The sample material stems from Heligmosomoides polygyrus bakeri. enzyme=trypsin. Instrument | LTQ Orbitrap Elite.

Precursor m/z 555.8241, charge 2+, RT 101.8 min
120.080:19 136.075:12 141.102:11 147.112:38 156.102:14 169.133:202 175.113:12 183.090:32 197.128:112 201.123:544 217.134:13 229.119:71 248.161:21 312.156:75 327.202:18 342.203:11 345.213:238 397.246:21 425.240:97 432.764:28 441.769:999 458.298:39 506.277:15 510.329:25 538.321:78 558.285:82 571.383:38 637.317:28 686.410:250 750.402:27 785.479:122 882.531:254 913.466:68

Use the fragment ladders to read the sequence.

Given a precursor m/z of 555.8241 and a charge of 2+, the neutral mass equals 1109.634 Da.

y series, read from the C-terminus, starting from water plus a proton (19.018):
y1 147.112: +128.094 = K
y2 248.161: +101.049 = T
y3 345.213: +97.052 = P
y4 458.298: +113.085 = L/I
y5 571.383: +113.085 = L/I
y6 686.410: +115.027 = D
y7 785.479: +99.069 = V
y8 882.531: +97.052 = P
Between the last y ion and the whole peptide (MH+): 228.11 = a gap that fits D + L/I, or E + V, or M + P (order open)

In the b series, reading runs from the N-terminus and begins at a proton (1.007):
b2 229.119: +228.112 = a gap that fits D + L/I, or E + V, or M + P (order open)
b4 425.240: +196.121 = a gap that fits P + V (order open)

So far the sequence reads {228.112}PVDLLPTK, with masses in place of the unread parts. L stands for leucine or isoleucine, which have the same mass.

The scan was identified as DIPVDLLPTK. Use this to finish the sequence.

228.112: DI, 228.111 by calculation
Peptide mass: 1109.633 Da (calculated).

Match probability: 0.99
Peak identities: 147.112 [y1+] | 169.133 [int(PV-CO)] | 197.128 [int(PV)] | 201.123 [a2+] | 229.119 [b2+] | 248.161 [y2+] | 312.156 [int(PVD)] | 327.202 [y3-H2O+] | 342.203 [int(DLL)] | 345.213 [y3+] | 397.246 [a4+] | 425.240 [b4+] | 432.764 [y8-H2O++] | 441.769 [y8++] | 458.298 [y4+] | 538.321 [int(PVDLL)] | 571.383 [y5+] | 686.410 [y6+] | 785.479 [y7+] | 882.531 [y8+]